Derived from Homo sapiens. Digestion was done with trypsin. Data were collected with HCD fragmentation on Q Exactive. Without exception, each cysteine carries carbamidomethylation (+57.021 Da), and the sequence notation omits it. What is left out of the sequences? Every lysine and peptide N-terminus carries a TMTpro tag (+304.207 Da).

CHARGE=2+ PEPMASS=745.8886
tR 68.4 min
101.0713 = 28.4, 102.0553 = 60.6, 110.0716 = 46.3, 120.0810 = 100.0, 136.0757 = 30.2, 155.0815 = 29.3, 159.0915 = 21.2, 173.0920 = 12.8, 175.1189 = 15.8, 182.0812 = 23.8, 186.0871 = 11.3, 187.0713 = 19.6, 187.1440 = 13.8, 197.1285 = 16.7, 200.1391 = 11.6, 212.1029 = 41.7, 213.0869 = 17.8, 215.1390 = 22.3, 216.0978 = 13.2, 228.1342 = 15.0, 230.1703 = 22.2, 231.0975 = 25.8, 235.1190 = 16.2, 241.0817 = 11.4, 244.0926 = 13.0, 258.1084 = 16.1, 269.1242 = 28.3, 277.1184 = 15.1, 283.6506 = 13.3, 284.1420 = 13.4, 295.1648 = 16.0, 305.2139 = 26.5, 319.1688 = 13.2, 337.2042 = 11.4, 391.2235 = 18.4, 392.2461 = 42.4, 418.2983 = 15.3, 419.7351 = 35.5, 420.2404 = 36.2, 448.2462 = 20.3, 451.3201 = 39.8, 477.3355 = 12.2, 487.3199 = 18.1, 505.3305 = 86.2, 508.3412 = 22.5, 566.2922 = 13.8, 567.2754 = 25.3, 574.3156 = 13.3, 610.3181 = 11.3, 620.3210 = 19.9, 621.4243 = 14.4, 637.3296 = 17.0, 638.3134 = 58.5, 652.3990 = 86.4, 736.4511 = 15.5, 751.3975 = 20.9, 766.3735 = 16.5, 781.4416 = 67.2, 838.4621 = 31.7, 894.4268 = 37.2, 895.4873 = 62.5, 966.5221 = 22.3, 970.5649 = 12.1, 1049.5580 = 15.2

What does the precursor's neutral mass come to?
It is 1489.763 Da, since (m/z − 1.00728) × 2 gives that value.

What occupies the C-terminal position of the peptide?
Tyrosine, Y.

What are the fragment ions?
immonium E at 102.06 | immonium F at 120.08 | immonium Y at 136.08 | y1 at 182.08 | int(GGA) at 186.09 | int(EGG) at 244.09 | y2 at 295.16 | whole tag at 305.21 | b1 at 392.25 | a2 at 477.34 | b2-H2O at 487.32 | b2 at 505.33 | b3 at 652.40 | b4 at 781.44 | b5 at 838.46 | b6 at 895.49 | b7 at 966.52 | b8-H2O at 1049.56

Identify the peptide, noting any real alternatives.
1. SIFEGGATELY 0.99

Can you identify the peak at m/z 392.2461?
The peak at m/z 392.2461 belongs to b1, i.e. the first residue (S), charge 1+.